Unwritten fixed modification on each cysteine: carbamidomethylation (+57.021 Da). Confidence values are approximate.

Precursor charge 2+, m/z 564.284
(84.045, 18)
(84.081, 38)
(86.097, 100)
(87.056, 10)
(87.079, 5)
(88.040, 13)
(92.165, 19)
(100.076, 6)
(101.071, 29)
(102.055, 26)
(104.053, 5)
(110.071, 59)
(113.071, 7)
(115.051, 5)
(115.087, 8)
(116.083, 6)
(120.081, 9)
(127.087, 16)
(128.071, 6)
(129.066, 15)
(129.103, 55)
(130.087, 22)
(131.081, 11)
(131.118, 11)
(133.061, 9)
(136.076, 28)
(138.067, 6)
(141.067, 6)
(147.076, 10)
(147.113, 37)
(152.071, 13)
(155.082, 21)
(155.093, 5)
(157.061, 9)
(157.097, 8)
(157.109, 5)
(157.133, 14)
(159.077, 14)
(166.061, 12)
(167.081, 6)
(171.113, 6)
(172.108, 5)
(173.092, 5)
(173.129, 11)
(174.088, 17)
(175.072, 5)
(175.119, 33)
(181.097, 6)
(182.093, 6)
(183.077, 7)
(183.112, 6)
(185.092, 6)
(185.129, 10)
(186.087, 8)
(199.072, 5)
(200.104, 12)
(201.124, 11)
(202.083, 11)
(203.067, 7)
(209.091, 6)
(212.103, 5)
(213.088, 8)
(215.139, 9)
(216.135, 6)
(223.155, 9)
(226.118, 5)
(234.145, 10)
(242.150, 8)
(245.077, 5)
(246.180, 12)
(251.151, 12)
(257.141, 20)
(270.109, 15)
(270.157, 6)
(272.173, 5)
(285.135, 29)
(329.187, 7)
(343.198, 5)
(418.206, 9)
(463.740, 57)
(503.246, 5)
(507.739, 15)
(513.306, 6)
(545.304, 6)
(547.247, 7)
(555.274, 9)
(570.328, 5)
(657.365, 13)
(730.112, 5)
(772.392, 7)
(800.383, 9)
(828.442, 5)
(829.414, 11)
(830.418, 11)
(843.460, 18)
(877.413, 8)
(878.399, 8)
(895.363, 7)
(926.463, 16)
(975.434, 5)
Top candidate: NSPGN[Deamidated]GSALGPR
Probability: 98%
Modifications: deamidation on N5 | Molecular formula: C45H74N16O18 | Matched intensity: 26% | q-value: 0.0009 | From protein: Traf2 and NCK-interacting protein kinase (Tnik, P83510) | Taxon: Mus musculus
Annotation: 86.097 L/I immonium, 87.056 a1, 157.109 y1-18, 174.088 a2, 175.119 y1, 202.083 b2, 242.150 int(ALG), 270.109 int(PGN[Deamidated]), 272.173 y2, 329.187 y3, 463.740 y10^2, 513.306 y5, 555.274 parent-18^2, 657.365 y7, 772.392 y8, 829.414 y9, 830.418 y9+i, 926.463 y10

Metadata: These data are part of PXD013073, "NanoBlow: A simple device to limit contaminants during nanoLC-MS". The sample was taken from Mus musculus. Sample details: material: brain tryptic digest; dose: 100 ng peptide injected. Digested with trypsin. Tandem mass spectra were obtained on Q Exactive by means of HCD fragmentation.